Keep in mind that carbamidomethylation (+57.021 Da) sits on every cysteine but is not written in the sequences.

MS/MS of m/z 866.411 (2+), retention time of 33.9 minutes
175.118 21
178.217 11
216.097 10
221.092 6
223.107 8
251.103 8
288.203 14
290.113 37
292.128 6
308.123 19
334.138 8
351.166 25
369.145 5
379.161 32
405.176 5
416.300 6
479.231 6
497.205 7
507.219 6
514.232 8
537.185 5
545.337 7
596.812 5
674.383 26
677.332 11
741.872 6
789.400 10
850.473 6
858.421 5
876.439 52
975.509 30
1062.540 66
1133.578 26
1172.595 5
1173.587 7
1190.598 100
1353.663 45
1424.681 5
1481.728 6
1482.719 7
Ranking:
#1 YSGAYGASVSDEELKR - 99%
PTMs: none; Elemental formula: C74H114N20O28; Calculated mass: 1730.8111 Da; Backbone bonds with an ion: 13 of 15; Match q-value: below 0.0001; Protein's organism: Homo sapiens; Neutral mass: 1730.807 Da; Residues whose order the peaks leave open: Y1-S2, L14-K15
Identified fragments:
175.118 21 y1
178.217 11 ?
216.097 10 int. SGA
221.092 6 int. YG
223.107 8 a2
251.103 8 b2
288.203 14 ?
290.113 37 b3-H2O
292.128 6 int. GAY
308.123 19 b3
334.138 8 ?
351.166 25 a4
369.145 5 ?
379.161 32 b4
405.176 5 ?
416.300 6 y3
479.231 6 ?
497.205 7 ?
507.219 6 ?
514.232 8 ?
537.185 5 ?
545.337 7 y4
596.812 5 ?
674.383 26 y5
677.332 11 y12^2
741.872 6 ?
789.400 10 y6
850.473 6 ?
858.421 5 y7-H2O
876.439 52 y7
975.509 30 y8
1062.540 66 y9
1133.578 26 y10
1172.595 5 y11-H2O
1173.587 7 ?
1190.598 100 y11
1353.663 45 y12
1424.681 5 y13
1481.728 6 y14
1482.719 7 y14+i

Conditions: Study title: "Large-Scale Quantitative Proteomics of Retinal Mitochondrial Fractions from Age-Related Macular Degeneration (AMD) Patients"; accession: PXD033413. Sample origin: Homo sapiens. The sample: material: retinal pigment epithelium, organelle-enriched fraction; clinical group: no AMD (Minnesota Grading System stage 1). The protease used was trypsin. Instrument = Orbitrap Fusion Lumos.